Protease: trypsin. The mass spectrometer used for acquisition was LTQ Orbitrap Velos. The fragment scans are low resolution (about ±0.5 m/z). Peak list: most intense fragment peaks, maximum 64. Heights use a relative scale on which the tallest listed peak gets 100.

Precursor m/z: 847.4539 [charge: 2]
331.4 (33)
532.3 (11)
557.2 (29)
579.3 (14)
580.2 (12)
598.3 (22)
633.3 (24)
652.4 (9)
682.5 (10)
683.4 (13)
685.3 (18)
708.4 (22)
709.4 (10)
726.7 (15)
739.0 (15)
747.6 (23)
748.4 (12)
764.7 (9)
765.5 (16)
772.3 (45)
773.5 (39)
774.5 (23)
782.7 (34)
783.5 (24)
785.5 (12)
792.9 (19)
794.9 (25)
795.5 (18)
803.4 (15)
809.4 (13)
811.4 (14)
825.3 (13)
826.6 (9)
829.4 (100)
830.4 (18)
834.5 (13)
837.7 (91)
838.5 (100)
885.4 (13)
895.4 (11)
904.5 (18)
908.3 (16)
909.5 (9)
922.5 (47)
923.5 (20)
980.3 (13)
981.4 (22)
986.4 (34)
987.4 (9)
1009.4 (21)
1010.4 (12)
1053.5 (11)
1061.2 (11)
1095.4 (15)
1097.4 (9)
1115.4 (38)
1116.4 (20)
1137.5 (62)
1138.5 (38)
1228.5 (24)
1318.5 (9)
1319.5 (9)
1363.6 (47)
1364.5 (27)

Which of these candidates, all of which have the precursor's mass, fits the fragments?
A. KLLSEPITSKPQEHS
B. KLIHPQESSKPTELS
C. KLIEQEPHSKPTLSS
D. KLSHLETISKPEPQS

(D)
Count the b and y ions that match: 5 for A, 3 for B, 4 for C and 20 for D.

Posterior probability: 0.90
What each peak is:
y5+: 557.2
b5+: 579.3
y12++: 683.4
y6+: 685.3
b6+: 708.4
b6+ M+1: 709.4
y7+: 772.3
b7+: 809.4
precursor-H2O++: 838.5
y8+: 885.4
b8-H2O+: 904.5
b8+: 922.5
b8+ M+1: 923.5
y9+: 986.4
y9+ M+1: 987.4
b9+: 1009.4
b9+ M+1: 1010.4
y10-H2O+: 1097.4
y10+: 1115.4
y10+ M+1: 1116.4
b10+: 1137.5
b10+ M+1: 1138.5
y11+: 1228.5
b12+: 1363.6
b12+ M+1: 1364.5